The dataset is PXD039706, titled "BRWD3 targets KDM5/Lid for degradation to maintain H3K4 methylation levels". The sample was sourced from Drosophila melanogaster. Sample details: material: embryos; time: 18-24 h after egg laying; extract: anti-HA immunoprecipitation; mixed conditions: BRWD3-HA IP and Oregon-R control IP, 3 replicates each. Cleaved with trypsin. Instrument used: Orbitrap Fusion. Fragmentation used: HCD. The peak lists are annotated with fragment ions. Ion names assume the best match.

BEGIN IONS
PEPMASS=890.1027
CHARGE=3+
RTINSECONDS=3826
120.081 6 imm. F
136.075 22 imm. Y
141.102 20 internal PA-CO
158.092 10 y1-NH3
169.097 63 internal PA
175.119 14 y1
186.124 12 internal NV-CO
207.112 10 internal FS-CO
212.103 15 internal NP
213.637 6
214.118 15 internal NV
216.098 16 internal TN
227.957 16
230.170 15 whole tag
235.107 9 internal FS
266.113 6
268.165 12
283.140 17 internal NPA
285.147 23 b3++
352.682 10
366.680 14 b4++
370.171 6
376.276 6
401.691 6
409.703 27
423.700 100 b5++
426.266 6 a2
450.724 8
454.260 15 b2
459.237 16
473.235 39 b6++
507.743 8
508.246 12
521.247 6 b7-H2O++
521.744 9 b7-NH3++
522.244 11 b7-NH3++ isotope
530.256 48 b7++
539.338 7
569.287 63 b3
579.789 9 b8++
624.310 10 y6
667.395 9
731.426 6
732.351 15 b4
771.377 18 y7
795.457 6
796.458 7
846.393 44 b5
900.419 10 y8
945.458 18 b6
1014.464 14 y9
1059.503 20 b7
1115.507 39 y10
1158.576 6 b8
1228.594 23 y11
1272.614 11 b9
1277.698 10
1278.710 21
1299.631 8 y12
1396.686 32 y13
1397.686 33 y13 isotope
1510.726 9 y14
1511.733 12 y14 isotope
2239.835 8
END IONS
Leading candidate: (tmt)-SHDYNVNVNPAITNEFSGAAYR
Chance of being right: 0.99
Runners-up: nothing close
Modified residues: a TMT 6/10/11-plex tag on the N-terminus | Mass error: -0.7 ppm | Bond coverage: 16 of 21 | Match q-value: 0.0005 | Organism: Drosophila melanogaster | Measured neutral mass: 2667.286 Da | Residues whose order the peaks leave open: S1-H2, S17-Y21